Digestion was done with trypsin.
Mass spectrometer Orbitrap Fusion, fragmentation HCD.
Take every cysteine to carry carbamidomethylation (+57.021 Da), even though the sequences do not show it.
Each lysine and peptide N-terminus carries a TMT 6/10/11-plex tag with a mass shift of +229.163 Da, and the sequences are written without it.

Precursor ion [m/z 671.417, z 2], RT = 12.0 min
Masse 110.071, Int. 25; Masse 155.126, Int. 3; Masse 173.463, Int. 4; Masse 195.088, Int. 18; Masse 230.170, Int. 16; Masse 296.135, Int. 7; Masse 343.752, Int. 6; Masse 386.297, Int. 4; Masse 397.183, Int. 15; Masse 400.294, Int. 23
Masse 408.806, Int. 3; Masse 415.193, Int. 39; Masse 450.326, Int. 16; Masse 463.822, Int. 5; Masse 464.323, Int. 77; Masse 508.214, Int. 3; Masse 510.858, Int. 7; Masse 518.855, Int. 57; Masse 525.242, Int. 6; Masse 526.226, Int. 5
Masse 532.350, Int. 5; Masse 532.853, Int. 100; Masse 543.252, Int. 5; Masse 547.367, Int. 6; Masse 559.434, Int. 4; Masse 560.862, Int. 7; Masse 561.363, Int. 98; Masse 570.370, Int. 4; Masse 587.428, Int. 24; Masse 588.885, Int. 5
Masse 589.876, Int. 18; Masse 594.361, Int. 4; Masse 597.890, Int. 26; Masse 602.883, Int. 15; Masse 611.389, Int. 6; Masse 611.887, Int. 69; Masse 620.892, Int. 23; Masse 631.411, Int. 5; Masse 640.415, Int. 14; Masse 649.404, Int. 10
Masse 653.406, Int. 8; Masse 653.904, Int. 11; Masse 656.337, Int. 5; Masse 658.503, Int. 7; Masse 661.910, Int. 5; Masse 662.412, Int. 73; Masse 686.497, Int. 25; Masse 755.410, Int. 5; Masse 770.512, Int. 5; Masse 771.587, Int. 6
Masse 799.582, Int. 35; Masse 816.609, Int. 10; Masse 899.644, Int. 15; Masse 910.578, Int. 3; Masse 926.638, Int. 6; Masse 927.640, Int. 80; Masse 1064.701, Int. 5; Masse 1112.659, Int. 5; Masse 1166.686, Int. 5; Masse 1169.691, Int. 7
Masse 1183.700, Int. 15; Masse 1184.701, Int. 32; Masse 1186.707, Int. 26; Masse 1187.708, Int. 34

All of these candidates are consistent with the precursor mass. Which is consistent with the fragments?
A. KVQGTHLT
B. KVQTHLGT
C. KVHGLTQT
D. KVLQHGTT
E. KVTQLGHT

KVLQHGTT, labeled D. Matched b and y ion counts: 5 for A, 5 for B, 5 for C, 13 for D and 5 for E.

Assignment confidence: confident, 99%
What each peak is:
m/z 415.193: y4
m/z 543.252: y5
m/z 656.337: y6
m/z 755.410: y7
m/z 587.428: b1
m/z 686.497: b2
m/z 799.582: b3
m/z 927.640: b4
m/z 464.323: b4(2+)
m/z 1064.701: b5
m/z 532.853: b5(2+)
m/z 561.363: b6(2+)
m/z 611.887: b7(2+)
m/z 397.183: y4-H2O
m/z 525.242: y5-H2O
m/z 526.226: y5-NH3
m/z 602.883: b7-H2O(2+)
m/z 559.434: a1
m/z 658.503: a2
m/z 771.587: a3
m/z 899.644: a4
m/z 662.412: precursor-H2O(2+)
m/z 195.088: int. HG
m/z 296.135: int. HGT
m/z 110.071: imm. H
m/z 230.170: whole tag